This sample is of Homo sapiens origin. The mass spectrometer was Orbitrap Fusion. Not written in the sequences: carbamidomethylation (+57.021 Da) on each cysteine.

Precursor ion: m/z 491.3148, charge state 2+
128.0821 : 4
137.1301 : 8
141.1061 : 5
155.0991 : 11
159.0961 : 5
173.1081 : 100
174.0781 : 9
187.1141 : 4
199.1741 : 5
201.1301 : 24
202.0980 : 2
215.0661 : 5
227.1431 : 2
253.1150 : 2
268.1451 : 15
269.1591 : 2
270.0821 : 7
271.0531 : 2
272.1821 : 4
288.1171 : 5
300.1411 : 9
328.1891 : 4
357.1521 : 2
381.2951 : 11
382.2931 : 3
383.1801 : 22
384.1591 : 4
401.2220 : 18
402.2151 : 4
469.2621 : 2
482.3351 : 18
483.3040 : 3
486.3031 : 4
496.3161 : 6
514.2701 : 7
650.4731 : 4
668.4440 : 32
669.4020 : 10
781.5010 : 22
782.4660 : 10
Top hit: SLIWTLLK[Label:13C(6)15N(2)]
Estimated probability: 0.99
Modifications: a heavy SILAC label on K8
Precursor error: +0.0 ppm
Explained intensity: 31%
Backbone bonds with an ion: 4 of 7
From protein: Oxysterol-binding protein-related protein 8 (OSBPL8, Q9BZF1)
Protein positions: 405-412
Organism: Homo sapiens
Order taken from the database: S1-L2, L6-K8
Matched peaks: 201.1301 = b2; 381.2951 = y3; 382.2931 = y3 13C; 401.2220 = int(IWT); 482.3351 = y4; 668.4440 = y5; 781.5010 = y6